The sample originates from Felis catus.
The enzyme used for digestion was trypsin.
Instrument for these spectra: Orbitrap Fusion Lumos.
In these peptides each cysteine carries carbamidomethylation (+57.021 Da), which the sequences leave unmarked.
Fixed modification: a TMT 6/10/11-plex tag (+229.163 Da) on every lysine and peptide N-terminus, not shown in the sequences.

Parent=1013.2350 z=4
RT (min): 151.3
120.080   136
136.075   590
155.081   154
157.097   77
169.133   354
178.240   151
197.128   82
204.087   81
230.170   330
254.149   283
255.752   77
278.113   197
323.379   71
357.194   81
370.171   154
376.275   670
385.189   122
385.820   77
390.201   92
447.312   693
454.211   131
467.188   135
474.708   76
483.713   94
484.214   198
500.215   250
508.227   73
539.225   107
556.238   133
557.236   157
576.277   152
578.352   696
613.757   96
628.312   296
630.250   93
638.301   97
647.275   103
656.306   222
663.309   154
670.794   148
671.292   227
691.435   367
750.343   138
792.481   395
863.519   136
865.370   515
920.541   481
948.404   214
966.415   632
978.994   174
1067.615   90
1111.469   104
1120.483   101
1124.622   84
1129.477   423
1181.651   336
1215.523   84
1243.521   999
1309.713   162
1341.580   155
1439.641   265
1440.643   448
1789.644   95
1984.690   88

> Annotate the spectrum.
b8 at 1243.521, y3 at 578.352, y2 at 447.312, y1 at 376.275, b6 at 966.415, immonium Y at 136.075, b5 at 865.370, y7 at 920.541, b10 M+1 at 1440.643, b7 at 1129.477, y5 at 792.481, y4 at 691.435, internal PV-CO at 169.133, y10 at 1181.651, cleaved tag at 230.170, internal VPG at 254.149, b10 at 1439.641, internal PGVMD at 500.215, b6-H2O at 948.404, internal PSANN at 484.214, internal YN at 278.113, y11 at 1309.713, internal PGVMDG at 557.236, internal PG at 155.081, internal PSAN at 370.171, b3 at 663.309, b2 at 576.277, b4 at 750.343, y6 at 863.519, immonium F at 120.080, internal PGVM at 385.189, b7-H2O at 1111.469, internal PSANNY at 647.275, b1 at 390.201, y8 at 1067.615, y9 at 1124.622, a8 at 1215.523, internal PV at 197.128, internal GV at 157.097

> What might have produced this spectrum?
CWSSDTYNPVPGVMDGVPSANNYQGGFGATLMAK
How sure: near certain, 99%

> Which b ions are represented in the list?
b1, b2, b3, b4, b5, b6, b7, b8 and b10.